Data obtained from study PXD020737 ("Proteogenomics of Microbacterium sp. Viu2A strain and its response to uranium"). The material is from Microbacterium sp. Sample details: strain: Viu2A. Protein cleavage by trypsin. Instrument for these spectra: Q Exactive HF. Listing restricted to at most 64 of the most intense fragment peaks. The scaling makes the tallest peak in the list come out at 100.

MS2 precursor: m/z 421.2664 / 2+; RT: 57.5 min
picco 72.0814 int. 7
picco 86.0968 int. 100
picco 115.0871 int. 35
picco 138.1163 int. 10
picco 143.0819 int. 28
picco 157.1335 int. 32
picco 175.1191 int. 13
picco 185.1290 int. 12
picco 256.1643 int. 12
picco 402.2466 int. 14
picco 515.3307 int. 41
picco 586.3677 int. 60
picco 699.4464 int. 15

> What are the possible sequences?
AALALNIR
P(correct): 0.99

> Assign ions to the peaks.
86.10 (immonium L/I), 115.09 (a2), 143.08 (b2), 157.13 (internal AL-CO), 175.12 (y1), 185.13 (internal AL), 256.16 (b3), 402.25 (y3), 515.33 (y4), 586.37 (y5), 699.45 (y6)

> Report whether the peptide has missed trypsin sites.
None present.

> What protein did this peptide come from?
Glycosyltransferase family 2 protein (NMQ05_11430, A0ACD4B2H2, Microbacterium maritypicum), residues 166 to 173.

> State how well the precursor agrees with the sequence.
The deviation from the calculated m/z of 421.2663 is +0.1 ppm.